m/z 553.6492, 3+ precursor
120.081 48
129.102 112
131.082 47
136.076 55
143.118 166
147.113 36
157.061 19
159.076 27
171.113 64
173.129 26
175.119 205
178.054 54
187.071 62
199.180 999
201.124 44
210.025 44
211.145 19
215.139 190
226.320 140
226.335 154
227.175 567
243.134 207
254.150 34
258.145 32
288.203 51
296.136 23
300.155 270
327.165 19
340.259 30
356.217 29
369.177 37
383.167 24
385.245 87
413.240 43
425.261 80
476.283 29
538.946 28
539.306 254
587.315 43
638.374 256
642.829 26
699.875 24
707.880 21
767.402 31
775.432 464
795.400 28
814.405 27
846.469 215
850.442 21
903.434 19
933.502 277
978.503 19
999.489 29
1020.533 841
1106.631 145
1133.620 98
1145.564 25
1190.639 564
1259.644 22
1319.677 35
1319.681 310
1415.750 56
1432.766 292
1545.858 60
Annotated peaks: y_1 175.119, y_2 288.203, y_3 425.261, y_4 539.306, y_5 638.374, y_6 775.432, y_7 846.469, y_8 933.502, y_9 1020.533, y_10 1133.620, y_11 1190.639, y_12 1319.681, y_13 1432.766, y_14 1545.858, b_2 227.175, b_3 340.259, y_11-NH3²⁺ 587.315, y_13-NH3 1415.750, y_13-H2O²⁺ 707.880, a_2 199.180, internal-SA-CO 131.082, internal-GI-CO 143.118, internal-SA 159.076, internal-GI 171.113, internal-IS-CO 173.129, internal-EG 187.071, internal-IS 201.124, internal-LE-CO 215.139, internal-LE 243.134, internal-GIS 258.145, internal-SAH 296.136, internal-LEG 300.155, internal-LLE 356.217, internal-SSAH 383.167, internal-LLEG 413.240
Best candidate: LLLEGISSAHVNHLR (almost certain, 99%)
Elemental formula: C73H123N23O21; Calculated monoisotopic mass: 1657.9264 Da; Error: -0.4 ppm; Backbone bonds with an ion: 14 of 14; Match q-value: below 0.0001; Organism: Rattus norvegicus; Observed mass: 1657.926 Da

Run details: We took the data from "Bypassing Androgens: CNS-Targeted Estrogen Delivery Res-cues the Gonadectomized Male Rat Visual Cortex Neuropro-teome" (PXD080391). Source species: Rattus norvegicus. Sample details: strain: Brown Norway; material: visual cortex. Proteolysis was carried out with trypsin. MS used: Orbitrap Exploris 480.